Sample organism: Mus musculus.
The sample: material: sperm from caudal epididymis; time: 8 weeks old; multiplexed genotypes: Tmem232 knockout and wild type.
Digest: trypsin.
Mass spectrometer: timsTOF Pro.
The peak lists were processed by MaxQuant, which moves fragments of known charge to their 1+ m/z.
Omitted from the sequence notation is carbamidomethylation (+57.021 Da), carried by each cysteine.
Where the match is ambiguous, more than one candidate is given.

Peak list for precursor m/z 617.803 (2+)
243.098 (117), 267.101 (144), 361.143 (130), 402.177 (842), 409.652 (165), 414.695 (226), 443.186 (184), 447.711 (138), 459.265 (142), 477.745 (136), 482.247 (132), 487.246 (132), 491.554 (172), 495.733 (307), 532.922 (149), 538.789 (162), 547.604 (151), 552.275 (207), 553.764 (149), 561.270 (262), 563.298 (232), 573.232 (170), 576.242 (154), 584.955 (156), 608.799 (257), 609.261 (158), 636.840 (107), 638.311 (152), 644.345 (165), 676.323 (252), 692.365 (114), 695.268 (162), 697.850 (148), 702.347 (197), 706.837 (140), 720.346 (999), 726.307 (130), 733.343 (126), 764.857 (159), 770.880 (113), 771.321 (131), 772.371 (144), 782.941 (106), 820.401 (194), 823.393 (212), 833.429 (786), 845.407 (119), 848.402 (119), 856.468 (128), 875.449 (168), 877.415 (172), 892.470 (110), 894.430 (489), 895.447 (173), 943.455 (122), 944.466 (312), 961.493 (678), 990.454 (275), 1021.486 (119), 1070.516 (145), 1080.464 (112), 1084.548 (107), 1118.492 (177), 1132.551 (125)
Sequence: CLQITCQVGR
Chance of being right: 90%
Modified residues: only the fixed ones; Share of listed intensity explained: 32%; Cleavages seen: 4 of 9; Source protein: Integrin alpha-V (Itgav, P43406); Taxon: Mus musculus; Neutral mass: 1233.591 Da
Annotation: y6 720.35, b3 402.18, y7 833.43, y8 961.49, y8-NH3 944.47, p-H2O++ 608.80, y6-H2O 702.35, y4 459.27